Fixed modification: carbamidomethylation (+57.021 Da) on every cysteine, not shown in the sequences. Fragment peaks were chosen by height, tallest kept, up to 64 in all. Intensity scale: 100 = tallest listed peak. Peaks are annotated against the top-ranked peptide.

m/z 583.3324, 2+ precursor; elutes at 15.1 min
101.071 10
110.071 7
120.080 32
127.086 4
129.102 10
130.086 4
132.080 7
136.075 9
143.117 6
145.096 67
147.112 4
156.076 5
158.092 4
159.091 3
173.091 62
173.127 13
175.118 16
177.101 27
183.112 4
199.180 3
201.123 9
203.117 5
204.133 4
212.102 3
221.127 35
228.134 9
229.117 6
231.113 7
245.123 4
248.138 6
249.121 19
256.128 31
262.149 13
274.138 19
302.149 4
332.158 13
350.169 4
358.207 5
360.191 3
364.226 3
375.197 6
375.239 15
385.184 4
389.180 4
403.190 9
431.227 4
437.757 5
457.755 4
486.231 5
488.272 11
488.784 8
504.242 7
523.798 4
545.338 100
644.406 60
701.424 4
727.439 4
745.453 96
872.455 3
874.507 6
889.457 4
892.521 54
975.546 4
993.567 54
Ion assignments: Imm-F = 120.080, a2 = 145.096, y1-NH3 = 158.092, b2 = 173.091, TV-CO internal = 173.127, y1 = 175.118, TV-H2O internal = 183.112, TV internal = 201.123, TF-CO internal = 221.127, TF-H2O internal = 231.113, y2-NH3 = 245.123, TF internal = 249.121, b3-H2O = 256.128, y2 = 262.149, b3 = 274.138, TFT-H2O internal = 332.158, TFT internal = 350.169, y3-NH3 = 358.207, y7-H2O++ = 364.226, y8-H2O++ = 437.757, b5-H2O = 504.242, y10-H2O++ = 523.798, y5 = 545.338, y6 = 644.406, y7-H2O = 727.439, y7 = 745.453, y8-H2O = 874.507, y8 = 892.521, y9 = 993.567
Assignment: TATFTVGILSR, probability 99%
Modifications: none; Molecular formula: C52H88N14O16; Error: -0.0 ppm; Source protein: RNA helicase (ifdA, P90529); Position in protein: 75-85; Measured neutral mass: 1164.650 Da

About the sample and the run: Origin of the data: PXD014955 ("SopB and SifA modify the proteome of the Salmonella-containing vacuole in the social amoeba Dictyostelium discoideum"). Organisms in this study: Dictyostelium discoideum and Salmonella enterica subsp. enterica serovar Typhimurium str. 14028S. The sample: fraction: gel slice 6. Peptides were generated by digestion with trypsin. Fragmentation was carried out by HCD, with Q Exactive as the instrument.